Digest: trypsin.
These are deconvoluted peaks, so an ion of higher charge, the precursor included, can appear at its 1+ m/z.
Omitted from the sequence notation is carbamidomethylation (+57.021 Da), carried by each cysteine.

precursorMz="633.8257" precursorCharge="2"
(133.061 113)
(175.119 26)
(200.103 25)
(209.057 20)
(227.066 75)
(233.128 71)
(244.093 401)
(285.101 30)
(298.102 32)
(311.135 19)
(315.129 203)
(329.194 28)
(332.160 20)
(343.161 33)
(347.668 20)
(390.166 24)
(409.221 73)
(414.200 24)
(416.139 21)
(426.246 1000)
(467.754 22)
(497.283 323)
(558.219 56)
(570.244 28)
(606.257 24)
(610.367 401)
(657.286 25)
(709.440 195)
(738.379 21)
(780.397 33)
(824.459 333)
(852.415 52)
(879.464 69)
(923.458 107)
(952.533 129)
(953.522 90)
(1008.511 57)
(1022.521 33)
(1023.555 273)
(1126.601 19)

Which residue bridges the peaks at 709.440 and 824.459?
Gap of 115.019 observed, consistent with residue mass 115.027 for aspartate (D).

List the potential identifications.
DQAQDVLAPPGR
Conf.: confident, 99%

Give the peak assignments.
[(175.119, "y1"), (329.194, "y3"), (426.246, "y4"), (497.283, "y5"), (610.367, "y6"), (709.440, "y7"), (824.459, "y8"), (952.533, "y9"), (1023.555, "y10"), (244.093, "b2"), (315.129, "b3"), (558.219, "b5"), (657.286, "b6"), (409.221, "y4-17"), (467.754, "y9-18^2"), (227.066, "b2-17"), (298.102, "b3-17"), (200.103, "internal QA"), (343.161, "internal QDV"), (414.200, "internal AQDV")]

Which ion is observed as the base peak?
For m/z 426.246, the assignment is y4: the last 4 residues (PPGR), charge 1+.

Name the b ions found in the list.
b2, b3, b5 and b6.

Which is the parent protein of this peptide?
PAX3- and PAX7-binding protein 1 (LOC118262638, A0A9R0DUF7, Spodoptera frugiperda), residues 423 to 434; the same sequence is also encoded elsewhere (other genes: 1).

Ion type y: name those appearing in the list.
y1, y3, y4, y5, y6, y7, y8, y9 and y10.